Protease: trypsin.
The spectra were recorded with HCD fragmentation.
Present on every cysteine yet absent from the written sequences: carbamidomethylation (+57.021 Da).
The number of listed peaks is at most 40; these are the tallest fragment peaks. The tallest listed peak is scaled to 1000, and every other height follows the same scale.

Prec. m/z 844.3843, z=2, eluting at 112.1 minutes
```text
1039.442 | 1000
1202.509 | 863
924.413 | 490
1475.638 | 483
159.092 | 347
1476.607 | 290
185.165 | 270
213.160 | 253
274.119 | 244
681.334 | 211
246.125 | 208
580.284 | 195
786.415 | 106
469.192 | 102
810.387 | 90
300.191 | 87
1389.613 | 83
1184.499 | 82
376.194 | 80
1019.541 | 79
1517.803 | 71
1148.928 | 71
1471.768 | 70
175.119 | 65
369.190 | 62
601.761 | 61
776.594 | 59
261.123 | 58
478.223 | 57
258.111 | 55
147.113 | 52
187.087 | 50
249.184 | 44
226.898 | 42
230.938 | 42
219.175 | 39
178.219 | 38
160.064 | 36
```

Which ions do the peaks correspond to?
- 1039.442: y9
- 1202.509: y10
- 924.413: y8
- 1475.638: y12
- 159.092: W immonium
- 185.165: a2
- 213.160: b2
- 274.119: internal SW
- 681.334: y6
- 246.125: internal SW-CO
- 580.284: y5
- 810.387: y7
- 300.191: b3
- 1184.499: y10-H2O
- 376.194: y3
- 175.119: y1
- 601.761: y10 2+

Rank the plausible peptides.
* VLSWYDNETGFSNR - good, 90%

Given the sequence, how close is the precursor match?
The theoretical value, m/z 844.3892, yields a relative error of -5.8 ppm.

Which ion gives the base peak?
m/z 1039.442 is assigned as y9, that is, the last 9 residues (DNETGFSNR), charge 1+.

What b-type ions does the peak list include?
b2 and b3.